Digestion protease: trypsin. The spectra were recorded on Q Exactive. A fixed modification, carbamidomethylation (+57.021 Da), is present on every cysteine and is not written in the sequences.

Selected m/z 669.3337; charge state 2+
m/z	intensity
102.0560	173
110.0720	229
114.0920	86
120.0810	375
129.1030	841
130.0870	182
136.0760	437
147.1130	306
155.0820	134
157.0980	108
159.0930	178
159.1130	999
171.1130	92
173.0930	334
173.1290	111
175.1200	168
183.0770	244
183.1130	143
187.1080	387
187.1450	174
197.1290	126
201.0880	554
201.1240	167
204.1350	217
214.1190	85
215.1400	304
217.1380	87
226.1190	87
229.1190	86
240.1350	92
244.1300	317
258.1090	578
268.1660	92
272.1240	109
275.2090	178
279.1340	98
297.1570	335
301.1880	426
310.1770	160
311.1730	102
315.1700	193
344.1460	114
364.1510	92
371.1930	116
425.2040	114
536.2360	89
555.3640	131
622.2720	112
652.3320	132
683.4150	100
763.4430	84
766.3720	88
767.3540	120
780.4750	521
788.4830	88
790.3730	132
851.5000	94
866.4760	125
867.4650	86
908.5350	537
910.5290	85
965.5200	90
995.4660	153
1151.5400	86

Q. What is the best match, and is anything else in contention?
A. SVGVDLDVQDYK
Conf.: near certain, 99%

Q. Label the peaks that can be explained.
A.
ion	m/z
y1-H2O	129.10
y1-NH3	130.09
Imm-Y	136.08
y1	147.11
a2	159.11
b2	187.11
b3-H2O	226.12
b3	244.13
internal GVD	272.12
y2	310.18
internal DLD	344.15
internal VGVD	371.19
y3	425.20
y4-NH3	536.24
y5	652.33
y6	767.35
y8	995.47

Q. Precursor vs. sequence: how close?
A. The deviation from the calculated m/z of 669.3328 is +1.3 ppm.

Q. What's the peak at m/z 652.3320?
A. The m/z 652.3320 peak is y5, meaning the last 5 residues (VQDYK), charge 1+.

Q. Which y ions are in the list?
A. y1, y2, y3, y5, y6 and y8.

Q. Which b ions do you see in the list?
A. b2 and b3.